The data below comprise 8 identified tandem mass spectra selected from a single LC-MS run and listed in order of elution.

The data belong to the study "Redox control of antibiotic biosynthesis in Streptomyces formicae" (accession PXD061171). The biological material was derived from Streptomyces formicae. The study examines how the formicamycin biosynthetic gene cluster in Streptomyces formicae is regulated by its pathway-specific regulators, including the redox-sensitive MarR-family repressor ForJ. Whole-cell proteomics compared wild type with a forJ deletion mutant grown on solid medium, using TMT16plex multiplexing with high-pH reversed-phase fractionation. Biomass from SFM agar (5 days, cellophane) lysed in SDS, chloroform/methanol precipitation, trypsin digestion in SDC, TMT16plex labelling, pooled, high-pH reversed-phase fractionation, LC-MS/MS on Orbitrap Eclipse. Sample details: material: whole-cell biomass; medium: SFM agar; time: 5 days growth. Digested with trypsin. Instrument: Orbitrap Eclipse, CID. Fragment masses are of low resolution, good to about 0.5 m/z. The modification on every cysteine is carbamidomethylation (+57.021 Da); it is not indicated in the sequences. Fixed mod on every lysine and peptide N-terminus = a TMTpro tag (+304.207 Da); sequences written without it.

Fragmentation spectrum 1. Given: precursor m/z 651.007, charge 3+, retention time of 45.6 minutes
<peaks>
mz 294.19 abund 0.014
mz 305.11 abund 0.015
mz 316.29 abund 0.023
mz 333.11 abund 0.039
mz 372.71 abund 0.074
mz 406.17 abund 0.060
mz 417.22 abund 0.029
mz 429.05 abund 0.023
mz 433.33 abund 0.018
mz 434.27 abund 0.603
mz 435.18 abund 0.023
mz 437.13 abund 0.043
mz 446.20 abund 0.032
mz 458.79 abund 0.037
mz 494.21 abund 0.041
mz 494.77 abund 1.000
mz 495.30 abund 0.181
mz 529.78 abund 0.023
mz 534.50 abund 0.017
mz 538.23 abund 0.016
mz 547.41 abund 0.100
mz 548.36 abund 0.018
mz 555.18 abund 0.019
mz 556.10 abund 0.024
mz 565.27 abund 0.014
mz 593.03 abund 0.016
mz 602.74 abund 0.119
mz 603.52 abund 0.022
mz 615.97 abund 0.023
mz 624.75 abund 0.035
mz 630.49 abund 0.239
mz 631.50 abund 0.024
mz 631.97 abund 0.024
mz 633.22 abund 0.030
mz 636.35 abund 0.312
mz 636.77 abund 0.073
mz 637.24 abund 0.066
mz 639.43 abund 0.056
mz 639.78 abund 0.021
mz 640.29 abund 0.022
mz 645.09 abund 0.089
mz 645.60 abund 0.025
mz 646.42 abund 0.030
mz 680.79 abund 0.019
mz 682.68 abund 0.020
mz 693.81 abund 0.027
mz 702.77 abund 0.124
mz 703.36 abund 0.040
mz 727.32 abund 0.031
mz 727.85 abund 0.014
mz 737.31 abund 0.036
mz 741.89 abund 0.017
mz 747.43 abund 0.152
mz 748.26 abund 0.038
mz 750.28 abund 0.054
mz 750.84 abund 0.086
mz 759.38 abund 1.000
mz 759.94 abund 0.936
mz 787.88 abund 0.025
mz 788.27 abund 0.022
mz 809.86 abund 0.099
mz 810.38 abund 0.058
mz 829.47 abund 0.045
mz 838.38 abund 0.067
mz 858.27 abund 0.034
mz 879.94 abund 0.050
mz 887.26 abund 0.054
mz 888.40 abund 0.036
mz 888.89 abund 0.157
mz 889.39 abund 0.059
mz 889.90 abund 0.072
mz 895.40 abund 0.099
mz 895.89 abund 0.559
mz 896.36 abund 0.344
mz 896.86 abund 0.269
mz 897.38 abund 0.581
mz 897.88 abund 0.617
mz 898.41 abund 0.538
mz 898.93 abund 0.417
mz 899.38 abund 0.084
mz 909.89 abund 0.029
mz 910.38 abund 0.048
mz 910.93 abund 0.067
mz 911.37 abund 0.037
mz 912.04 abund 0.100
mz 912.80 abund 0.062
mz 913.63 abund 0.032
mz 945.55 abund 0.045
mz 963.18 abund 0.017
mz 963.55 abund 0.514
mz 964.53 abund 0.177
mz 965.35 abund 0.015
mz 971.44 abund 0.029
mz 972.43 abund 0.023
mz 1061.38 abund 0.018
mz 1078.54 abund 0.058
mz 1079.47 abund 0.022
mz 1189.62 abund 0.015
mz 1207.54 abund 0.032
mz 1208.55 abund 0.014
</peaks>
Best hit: EPGREDSETVLTGTR - secure, 99%
Elemental formula: C74[13C]7H136N22[15N]2O31 | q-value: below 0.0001
Fragment matches: y(4)-NH3 (417.22), y(4) or b(1) (434.27), b(6) 2+ (494.77), y(5) (547.41), y(5) isotope (548.36), b(8) 2+ (602.74), y(6) (646.42), b(10) 2+ (702.77), y(7) (747.43), y(7) isotope (748.26), y(14) 2+ or b(11) 2+ (759.38), b(12) 2+ (809.86), b(14) 2+ (888.89), y(9)-H2O (945.55), y(9) (963.55), y(9) isotope (964.53), y(10) (1078.54), y(10) isotope (1079.47), y(11) (1207.54), y(11) isotope (1208.55)

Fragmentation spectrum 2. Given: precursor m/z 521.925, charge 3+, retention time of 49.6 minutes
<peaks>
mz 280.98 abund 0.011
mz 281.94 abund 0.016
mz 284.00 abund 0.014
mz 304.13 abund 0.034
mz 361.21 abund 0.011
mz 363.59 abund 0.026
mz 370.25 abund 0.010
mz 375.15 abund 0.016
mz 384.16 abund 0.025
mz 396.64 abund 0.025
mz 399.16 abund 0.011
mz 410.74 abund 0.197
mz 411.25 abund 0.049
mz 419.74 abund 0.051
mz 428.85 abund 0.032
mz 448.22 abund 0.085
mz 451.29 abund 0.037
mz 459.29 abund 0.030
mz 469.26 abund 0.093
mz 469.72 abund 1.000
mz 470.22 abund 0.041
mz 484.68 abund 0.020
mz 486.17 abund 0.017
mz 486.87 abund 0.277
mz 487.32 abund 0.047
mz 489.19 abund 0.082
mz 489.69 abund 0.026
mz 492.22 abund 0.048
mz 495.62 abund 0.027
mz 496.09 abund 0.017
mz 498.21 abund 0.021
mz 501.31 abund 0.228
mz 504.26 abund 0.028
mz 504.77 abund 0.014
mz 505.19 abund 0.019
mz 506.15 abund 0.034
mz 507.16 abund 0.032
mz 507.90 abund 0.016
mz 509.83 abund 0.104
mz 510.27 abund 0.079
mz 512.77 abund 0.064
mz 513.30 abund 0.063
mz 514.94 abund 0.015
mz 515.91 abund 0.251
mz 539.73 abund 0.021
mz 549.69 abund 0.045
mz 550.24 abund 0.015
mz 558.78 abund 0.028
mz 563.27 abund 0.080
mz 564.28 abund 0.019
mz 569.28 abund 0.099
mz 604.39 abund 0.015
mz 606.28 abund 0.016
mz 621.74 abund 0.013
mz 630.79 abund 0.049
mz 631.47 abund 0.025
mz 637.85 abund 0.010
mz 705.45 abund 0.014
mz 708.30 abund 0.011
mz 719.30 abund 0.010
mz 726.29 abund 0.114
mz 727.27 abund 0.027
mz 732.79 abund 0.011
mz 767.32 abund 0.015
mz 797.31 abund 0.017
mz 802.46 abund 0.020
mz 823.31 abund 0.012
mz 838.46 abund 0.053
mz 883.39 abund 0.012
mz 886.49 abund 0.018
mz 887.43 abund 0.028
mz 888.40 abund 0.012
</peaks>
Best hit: YTPTAYDGTDR - secure, 99%
Elemental formula: C62[13C]7H103N15[15N]2O24 | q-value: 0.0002
Fragment matches: y(6) 2+ (363.59), b(5)-H2O 2+ (410.74), b(5) 2+ (419.74), y(4) (448.22), y(9)-H2O 2+ (489.19), y(9) 2+ (498.21), b(6) 2+ (501.31), precursor-H2O 3+ (515.91), b(7) 2+ (558.78), y(5) (563.27), y(5) isotope (564.28), b(2) (569.28), y(6) (726.29), y(6) isotope (727.27), b(5) (838.46)

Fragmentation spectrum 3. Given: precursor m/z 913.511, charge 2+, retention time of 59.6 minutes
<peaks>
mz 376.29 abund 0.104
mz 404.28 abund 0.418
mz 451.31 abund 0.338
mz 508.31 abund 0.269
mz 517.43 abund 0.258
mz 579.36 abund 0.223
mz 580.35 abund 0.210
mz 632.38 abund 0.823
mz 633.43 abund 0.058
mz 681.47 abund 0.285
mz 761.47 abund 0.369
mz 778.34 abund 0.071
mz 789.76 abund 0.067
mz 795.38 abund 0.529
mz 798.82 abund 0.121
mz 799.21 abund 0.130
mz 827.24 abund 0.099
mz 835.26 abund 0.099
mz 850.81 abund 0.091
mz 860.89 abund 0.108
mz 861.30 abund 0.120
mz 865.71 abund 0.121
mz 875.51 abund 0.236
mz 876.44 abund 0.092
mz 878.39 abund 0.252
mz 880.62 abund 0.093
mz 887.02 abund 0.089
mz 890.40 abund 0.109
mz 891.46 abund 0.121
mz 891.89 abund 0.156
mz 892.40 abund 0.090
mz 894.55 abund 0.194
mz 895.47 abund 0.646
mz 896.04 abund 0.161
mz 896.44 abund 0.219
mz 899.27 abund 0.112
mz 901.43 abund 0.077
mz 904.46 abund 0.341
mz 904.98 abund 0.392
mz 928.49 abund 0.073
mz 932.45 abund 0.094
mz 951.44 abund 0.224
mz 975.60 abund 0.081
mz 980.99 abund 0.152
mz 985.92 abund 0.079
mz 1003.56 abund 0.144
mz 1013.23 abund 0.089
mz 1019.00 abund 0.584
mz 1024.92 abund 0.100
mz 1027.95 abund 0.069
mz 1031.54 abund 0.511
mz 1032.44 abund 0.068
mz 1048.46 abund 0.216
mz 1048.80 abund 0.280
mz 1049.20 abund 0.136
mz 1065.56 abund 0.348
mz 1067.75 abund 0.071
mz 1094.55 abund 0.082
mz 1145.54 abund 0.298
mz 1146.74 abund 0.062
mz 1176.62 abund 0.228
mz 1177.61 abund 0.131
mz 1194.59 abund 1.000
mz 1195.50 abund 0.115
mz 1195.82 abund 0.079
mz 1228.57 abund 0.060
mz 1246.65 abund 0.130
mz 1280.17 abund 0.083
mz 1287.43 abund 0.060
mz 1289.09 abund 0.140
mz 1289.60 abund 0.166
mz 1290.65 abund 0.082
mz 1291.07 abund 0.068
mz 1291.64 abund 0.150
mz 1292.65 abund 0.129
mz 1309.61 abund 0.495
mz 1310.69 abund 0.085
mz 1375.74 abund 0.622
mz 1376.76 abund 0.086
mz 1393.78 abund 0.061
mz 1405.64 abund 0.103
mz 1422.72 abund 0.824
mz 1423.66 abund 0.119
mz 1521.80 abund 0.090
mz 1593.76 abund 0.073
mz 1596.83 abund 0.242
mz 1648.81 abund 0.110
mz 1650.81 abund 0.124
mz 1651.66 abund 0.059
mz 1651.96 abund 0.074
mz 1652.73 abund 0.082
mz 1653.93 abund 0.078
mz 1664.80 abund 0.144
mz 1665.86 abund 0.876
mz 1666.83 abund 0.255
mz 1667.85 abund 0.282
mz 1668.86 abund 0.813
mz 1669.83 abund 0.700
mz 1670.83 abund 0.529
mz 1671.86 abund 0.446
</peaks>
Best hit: VLDENGVNTEK - secure, 99%
Elemental formula: C66[13C]14H134N16[15N]4O27 | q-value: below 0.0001
Fragment matches: a(1) (376.29), b(1) (404.28), y(1) (451.31), b(2) (517.43), y(2) (580.35), b(3) (632.38), b(3) isotope (633.43), y(3) (681.47), b(4) (761.47), y(4)-NH3 (778.34), y(4) (795.38), b(5) (875.51), b(5) isotope (876.44), y(5) (894.55), precursor-H2O 2+ (904.46), b(6) (932.45), y(6) (951.44), a(7) (1003.56), b(7) (1031.54), b(7) isotope (1032.44), y(7) (1065.56), b(8) (1145.54), b(8) isotope (1146.74), y(8)-H2O (1176.62), y(8) (1194.59), y(8) isotope (1195.50), b(9)-H2O (1228.57), b(9) (1246.65), y(9)-H2O (1291.64), y(9) (1309.61), y(9) isotope (1310.69), b(10) (1375.74), b(10) isotope (1376.76), y(10)-NH3 (1405.64), y(10) (1422.72), y(10) isotope (1423.66)

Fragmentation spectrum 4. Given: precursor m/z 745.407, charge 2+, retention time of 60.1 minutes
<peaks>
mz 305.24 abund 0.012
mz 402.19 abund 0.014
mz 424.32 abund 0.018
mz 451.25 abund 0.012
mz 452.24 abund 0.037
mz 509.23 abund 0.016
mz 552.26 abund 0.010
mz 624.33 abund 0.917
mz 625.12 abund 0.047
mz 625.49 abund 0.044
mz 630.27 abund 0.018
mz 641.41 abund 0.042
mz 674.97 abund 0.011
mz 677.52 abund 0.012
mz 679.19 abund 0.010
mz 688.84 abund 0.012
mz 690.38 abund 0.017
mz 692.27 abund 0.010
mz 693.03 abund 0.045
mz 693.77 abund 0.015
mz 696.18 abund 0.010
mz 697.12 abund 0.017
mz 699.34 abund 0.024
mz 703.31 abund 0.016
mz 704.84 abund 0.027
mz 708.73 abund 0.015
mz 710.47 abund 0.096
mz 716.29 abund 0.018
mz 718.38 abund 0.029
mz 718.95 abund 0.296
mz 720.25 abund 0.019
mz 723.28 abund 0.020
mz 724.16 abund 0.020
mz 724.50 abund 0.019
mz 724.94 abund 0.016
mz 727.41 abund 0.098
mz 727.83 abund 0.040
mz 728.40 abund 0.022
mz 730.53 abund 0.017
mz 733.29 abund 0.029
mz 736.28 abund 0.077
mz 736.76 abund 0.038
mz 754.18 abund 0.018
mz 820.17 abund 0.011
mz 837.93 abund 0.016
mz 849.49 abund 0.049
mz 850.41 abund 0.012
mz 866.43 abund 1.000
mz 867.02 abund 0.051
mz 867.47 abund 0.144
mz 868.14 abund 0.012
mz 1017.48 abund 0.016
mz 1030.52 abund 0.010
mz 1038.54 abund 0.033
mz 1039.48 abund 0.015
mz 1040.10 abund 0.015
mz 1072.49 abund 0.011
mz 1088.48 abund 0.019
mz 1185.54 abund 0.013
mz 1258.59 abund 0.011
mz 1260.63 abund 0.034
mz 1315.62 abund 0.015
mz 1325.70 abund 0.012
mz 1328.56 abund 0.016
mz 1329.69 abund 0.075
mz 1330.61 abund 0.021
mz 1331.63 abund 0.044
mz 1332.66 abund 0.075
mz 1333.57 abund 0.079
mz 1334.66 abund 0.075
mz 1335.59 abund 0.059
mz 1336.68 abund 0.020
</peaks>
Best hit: FGDPQPAAGLGR - secure, 99%
Elemental formula: C60[13C]7H105N17[15N]2O19 | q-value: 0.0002
Fragment matches: b(1) (452.24), b(3) (624.33), y(7) (641.41), y(9) (866.43), y(11) (1038.54), y(11) isotope (1039.48)

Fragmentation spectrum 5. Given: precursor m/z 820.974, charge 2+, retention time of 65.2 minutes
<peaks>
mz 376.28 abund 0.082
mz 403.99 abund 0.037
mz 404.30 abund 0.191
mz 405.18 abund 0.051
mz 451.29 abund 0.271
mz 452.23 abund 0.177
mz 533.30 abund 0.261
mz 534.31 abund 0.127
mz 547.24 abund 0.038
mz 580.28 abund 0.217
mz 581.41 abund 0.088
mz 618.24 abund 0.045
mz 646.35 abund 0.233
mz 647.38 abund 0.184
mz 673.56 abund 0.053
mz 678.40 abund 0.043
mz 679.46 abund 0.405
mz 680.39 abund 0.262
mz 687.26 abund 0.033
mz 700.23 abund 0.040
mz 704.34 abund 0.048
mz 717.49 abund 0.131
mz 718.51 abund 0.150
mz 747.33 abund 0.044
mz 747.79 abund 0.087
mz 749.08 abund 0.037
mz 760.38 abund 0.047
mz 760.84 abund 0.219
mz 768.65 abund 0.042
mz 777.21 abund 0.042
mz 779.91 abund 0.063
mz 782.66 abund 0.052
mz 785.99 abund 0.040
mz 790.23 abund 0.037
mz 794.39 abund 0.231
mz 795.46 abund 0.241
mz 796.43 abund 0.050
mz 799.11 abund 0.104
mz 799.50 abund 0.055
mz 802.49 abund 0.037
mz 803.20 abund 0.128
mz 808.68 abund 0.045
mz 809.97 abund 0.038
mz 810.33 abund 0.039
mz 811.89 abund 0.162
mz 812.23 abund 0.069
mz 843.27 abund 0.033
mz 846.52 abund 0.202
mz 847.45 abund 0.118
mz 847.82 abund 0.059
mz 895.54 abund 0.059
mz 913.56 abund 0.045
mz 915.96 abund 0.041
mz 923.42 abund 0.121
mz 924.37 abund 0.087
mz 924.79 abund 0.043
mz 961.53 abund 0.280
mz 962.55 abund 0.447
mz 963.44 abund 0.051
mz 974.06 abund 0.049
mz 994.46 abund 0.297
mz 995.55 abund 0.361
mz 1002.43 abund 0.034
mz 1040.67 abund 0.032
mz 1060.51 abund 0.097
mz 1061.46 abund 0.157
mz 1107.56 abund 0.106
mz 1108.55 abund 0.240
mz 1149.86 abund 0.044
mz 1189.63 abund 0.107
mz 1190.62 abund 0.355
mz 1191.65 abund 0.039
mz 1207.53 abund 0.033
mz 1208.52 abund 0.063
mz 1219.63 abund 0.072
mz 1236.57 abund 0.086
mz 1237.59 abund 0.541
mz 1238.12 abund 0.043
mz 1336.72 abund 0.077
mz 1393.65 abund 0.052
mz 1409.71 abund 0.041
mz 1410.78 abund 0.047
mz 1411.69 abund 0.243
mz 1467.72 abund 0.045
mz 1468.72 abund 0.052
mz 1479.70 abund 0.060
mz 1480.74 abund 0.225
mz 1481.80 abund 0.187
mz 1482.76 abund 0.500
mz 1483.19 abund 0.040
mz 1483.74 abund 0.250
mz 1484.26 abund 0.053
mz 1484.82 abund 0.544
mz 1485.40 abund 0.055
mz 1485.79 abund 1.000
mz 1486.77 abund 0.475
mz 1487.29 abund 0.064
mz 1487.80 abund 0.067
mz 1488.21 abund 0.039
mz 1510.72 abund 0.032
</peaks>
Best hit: VEIAEDVEK via the M+1 peak - probable, 90%
Elemental formula: C60[13C]14H124N12[15N]4O24
Fragment matches: a(1) (376.28), b(1) (404.30), b(1) isotope (405.18), y(1) (451.29), b(2) (533.30), y(2) (580.28), y(2) isotope (581.41), b(3) (646.35), y(3) (679.46), b(4) (717.49), y(4) (794.39), b(5) (846.52), b(5) isotope (847.45), y(5) (923.42), y(5) isotope (924.37), b(6) (961.53), y(6) (994.46), b(7) (1060.51), y(7) (1107.56), b(8) (1189.63), y(8)-NH3 (1219.63), y(8) (1236.57)

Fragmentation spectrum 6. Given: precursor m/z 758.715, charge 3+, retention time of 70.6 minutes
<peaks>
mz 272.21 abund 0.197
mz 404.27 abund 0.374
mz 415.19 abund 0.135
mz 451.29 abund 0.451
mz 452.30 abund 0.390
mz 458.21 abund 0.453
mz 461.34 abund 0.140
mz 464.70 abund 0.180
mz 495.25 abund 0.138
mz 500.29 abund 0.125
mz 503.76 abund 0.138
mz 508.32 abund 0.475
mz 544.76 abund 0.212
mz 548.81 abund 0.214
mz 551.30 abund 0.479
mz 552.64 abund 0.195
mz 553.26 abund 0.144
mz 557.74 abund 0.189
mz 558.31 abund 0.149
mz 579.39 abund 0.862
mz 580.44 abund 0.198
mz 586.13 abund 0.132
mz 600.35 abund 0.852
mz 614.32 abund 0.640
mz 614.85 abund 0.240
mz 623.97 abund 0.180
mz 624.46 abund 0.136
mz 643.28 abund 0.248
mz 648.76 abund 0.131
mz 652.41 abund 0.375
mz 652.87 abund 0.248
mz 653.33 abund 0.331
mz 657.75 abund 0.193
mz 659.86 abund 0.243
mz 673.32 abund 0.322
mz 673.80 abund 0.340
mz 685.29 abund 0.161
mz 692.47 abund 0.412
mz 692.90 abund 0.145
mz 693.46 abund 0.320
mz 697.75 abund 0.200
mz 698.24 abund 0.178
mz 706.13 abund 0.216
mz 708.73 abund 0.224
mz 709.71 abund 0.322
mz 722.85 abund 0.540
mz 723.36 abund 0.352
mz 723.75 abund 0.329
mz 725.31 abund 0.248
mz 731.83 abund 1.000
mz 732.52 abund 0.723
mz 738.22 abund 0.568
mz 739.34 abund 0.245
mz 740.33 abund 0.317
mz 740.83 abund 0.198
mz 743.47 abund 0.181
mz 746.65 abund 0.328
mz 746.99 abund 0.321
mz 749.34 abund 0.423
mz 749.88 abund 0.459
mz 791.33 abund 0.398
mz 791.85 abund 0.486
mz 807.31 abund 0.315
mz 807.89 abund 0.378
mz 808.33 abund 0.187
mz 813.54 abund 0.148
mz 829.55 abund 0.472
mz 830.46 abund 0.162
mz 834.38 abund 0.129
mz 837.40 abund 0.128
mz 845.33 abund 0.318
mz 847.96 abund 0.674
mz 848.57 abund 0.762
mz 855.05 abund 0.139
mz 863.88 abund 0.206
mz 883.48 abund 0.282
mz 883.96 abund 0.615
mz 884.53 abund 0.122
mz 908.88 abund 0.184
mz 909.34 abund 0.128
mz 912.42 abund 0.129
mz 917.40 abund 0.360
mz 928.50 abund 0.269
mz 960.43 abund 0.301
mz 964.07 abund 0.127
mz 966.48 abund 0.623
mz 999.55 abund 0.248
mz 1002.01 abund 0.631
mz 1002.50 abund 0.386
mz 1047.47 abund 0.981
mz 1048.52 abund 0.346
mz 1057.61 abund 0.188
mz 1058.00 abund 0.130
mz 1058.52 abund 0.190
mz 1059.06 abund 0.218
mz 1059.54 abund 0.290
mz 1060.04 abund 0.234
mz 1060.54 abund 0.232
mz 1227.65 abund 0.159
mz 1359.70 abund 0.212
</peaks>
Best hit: VGPPGTDADLSDTTGQWPR - secure, 99%
Elemental formula: C92[13C]7H153N25[15N]2O34 | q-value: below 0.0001
Fragment matches: y(2) (272.21), b(1) (404.27), y(3) (458.21), b(2) (461.34), b(9)-H2O 2+ (548.81), b(9) 2+ (557.74), b(3) (558.31), y(4) (586.13), b(10) 2+ (614.32), y(5) (643.28), b(11) 2+ (657.75), y(12) 2+ (673.80), y(13) 2+ (731.83), b(6) (813.54), y(7) (845.33), b(16) 2+ (908.88), b(7) (928.50), y(8) (960.43), b(8) (999.55), b(17) 2+ (1002.01), y(9) (1047.47), y(9) isotope (1048.52), b(10) (1227.65)

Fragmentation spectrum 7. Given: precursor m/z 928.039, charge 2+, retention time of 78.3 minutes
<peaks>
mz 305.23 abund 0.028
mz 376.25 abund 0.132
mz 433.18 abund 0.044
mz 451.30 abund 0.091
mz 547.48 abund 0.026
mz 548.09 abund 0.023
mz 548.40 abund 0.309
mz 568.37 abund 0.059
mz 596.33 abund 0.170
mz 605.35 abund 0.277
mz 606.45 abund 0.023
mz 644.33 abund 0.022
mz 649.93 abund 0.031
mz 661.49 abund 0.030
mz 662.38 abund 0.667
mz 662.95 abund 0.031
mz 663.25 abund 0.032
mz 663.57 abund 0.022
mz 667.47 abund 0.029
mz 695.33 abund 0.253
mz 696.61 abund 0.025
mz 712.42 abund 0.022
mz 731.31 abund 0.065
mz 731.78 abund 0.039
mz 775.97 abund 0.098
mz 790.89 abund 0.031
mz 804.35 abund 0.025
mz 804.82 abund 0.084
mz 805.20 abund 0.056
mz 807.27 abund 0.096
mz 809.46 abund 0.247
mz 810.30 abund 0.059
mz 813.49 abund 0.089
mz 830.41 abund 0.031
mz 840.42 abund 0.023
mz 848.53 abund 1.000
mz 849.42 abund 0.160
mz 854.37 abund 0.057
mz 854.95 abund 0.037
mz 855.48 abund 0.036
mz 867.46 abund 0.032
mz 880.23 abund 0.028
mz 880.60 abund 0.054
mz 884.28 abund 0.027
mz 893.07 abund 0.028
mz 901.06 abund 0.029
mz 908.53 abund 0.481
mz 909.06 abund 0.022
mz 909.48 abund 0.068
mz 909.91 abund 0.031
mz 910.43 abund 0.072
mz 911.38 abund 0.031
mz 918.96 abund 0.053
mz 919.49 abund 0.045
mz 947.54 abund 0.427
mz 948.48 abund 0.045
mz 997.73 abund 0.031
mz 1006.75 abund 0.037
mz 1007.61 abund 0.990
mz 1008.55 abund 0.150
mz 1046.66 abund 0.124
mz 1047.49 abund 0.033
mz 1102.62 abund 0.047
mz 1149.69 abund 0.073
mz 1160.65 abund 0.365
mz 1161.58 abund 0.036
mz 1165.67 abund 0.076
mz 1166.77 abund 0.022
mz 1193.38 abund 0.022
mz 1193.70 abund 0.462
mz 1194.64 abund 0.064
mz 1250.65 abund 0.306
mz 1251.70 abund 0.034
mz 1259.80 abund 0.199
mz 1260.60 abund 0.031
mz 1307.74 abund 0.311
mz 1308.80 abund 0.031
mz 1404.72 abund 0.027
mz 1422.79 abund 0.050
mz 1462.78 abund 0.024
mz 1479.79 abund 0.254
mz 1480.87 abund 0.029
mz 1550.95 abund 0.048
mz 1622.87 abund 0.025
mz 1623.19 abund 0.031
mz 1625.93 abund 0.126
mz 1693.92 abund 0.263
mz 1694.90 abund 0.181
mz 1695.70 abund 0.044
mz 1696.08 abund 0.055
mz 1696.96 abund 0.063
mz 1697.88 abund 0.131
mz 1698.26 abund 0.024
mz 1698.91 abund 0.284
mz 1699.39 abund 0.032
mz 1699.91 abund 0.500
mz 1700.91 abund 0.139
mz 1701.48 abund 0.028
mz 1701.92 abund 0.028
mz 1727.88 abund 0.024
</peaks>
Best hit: AGYVNVVWGGPK - secure, 99%
Elemental formula: C75[13C]14H137N17[15N]4O21 | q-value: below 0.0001
Fragment matches: b(1) (376.25), b(2) (433.18), y(1) (451.30), y(2) (548.40), a(3) (568.37), b(3) (596.33), y(3) (605.35), y(3) isotope (606.45), y(4)-H2O (644.33), y(4) (662.38), a(4) (667.47), b(4) (695.33), b(5) (809.46), b(5) isotope (810.30), y(5)-H2O (830.41), y(5) (848.53), y(5) isotope (849.42), b(6) (908.53), y(6) (947.54), y(6) isotope (948.48), b(7) (1007.61), b(7) isotope (1008.55), y(7) (1046.66), y(7) isotope (1047.49), y(8) (1160.65), y(8) isotope (1161.58), a(8) (1165.67), b(8) (1193.70), b(8) isotope (1194.64), b(9) (1250.65), b(9) isotope (1251.70), y(9) (1259.80), y(9) isotope (1260.60), b(10) (1307.74), b(10) isotope (1308.80), b(11) (1404.72), y(10) (1422.79), y(11)-NH3 (1462.78), y(11) (1479.79), y(11) isotope (1480.87)

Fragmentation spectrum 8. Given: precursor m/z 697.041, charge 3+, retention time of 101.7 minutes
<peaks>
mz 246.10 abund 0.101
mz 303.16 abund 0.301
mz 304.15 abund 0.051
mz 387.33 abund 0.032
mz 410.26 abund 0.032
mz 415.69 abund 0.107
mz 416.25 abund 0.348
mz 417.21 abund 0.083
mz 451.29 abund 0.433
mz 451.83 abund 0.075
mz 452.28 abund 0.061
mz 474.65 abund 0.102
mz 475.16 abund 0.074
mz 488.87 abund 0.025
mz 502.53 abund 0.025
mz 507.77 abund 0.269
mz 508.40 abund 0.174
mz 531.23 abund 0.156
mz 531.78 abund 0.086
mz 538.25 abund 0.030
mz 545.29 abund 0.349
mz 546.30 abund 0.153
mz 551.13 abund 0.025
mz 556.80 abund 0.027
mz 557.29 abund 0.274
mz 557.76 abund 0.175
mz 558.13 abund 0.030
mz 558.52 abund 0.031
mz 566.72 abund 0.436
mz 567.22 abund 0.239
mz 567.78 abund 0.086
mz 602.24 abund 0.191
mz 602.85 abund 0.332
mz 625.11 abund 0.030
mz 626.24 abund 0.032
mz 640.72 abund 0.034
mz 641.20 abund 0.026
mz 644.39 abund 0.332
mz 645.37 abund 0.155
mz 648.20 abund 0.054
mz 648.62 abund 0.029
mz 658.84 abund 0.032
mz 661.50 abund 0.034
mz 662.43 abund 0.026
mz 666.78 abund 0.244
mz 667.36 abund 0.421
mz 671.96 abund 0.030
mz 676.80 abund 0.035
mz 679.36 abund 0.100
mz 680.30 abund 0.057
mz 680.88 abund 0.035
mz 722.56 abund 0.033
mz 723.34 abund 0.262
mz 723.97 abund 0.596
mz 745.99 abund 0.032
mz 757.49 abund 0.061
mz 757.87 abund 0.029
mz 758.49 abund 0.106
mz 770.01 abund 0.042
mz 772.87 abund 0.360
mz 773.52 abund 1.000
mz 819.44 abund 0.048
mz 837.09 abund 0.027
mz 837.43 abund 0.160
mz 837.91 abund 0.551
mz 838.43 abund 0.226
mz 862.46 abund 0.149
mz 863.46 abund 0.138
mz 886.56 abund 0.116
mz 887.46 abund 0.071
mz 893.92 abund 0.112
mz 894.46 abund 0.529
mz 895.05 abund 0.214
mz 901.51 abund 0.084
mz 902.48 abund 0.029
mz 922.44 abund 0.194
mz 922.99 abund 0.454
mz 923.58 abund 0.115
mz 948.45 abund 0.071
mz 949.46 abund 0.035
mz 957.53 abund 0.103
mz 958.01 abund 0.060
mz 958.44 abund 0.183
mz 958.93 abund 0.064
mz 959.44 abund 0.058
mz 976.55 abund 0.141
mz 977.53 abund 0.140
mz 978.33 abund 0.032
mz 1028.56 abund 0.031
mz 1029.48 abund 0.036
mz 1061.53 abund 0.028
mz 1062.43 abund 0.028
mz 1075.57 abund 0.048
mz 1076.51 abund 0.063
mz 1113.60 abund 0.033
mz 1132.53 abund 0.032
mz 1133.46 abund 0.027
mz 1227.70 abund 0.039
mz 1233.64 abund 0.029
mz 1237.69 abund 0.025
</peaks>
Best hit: AADGAEELAAELVELGAR - probable, 90%
Elemental formula: C83[13C]7H150N22[15N]2O32 | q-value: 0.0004
Fragment matches: y(2) (246.10), y(3) (303.16), y(4) (416.25), y(4) isotope (417.21), y(5) (545.29), y(5) isotope (546.30), b(9)-H2O 2+ (557.76), b(9) 2+ (566.72), b(10) 2+ (602.24), y(6) (644.39), y(6) isotope (645.37), b(11) 2+ (666.78), b(12) 2+ (723.34), y(7) (757.49), b(13) 2+ (772.87), b(6) (819.44), b(14) 2+ (837.91), y(8) (886.56), y(8) isotope (887.46), b(15) 2+ (894.46), b(16) 2+ (922.44), b(7) (948.45), b(7) isotope (949.46), y(9) (957.53), b(17) 2+ (958.44), y(10) (1028.56), b(8) (1061.53), b(9) (1132.53), b(9) isotope (1133.46)